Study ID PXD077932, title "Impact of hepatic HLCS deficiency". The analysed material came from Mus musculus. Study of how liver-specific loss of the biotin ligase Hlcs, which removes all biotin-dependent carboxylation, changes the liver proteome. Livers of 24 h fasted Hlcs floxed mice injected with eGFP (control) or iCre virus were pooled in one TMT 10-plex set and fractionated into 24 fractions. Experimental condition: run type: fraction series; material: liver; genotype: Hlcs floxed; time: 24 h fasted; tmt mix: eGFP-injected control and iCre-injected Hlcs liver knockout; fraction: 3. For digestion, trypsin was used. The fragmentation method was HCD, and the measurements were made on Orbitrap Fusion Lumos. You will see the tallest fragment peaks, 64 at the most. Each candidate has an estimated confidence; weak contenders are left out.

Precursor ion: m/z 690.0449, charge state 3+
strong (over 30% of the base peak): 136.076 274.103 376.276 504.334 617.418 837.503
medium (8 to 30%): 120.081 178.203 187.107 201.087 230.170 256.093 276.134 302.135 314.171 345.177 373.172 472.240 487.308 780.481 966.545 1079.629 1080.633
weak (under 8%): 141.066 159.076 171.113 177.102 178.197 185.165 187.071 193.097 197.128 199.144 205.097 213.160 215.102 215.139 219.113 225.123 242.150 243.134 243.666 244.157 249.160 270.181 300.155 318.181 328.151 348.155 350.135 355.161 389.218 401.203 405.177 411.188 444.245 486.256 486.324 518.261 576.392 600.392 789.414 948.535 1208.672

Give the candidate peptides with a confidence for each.
* ASDVVLGFAELEGYLQK(tmt) 99%

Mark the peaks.
120.081 [immonium F] | 136.076 [immonium Y] | 141.066 [b2-H2O+] | 159.076 [b2+] | 171.113 [internal LG] | 177.102 [internal GF-CO] | 185.165 [internal VL-CO] | 187.071 [internal EG] | 187.107 [internal DV-CO] | 199.144 [internal VV] | 201.087 [internal AE] | 205.097 [internal GF] | 213.160 [internal VL] | 215.102 [internal DV] | 215.139 [internal EL-CO] | 219.113 [internal FA] | 225.123 [internal EL-H2O] | 230.170 [whole tag] | 242.150 [internal LQ] | 243.134 [internal EL] | 244.157 [y2-NH3++] | 256.093 [b3-H2O+] | 270.181 [internal VLG] | 274.103 [b3+] | 276.134 [internal GFA] | 300.155 [internal LEG] | 302.135 [internal SDV] | 314.171 [internal DVV] | 318.181 [internal LGF] | 345.177 [a4+] | 348.155 [internal FAE] | 350.135 [internal EGY] | 355.161 [b4-H2O+] | 373.172 [b4+] | 376.276 [y1+] | 389.218 [internal LGFA] | 401.203 [internal SDVV] | 405.177 [internal GFAE] | 444.245 [a5+] | 472.240 [b5+] | 486.324 [y2-H2O+] | 487.308 [y2-NH3+] | 504.334 [y2+] | 600.392 [y3-NH3+] | 617.418 [y3+] | 780.481 [y4+] | 789.414 [b8+] | 837.503 [y5+] | 948.535 [y6-H2O+] | 966.545 [y6+] | 1079.629 [y7+] | 1080.633 [y7+ 13C] | 1208.672 [y8+]

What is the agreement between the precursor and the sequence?
The m/z should be 690.0436 in theory, so the error is +1.8 ppm.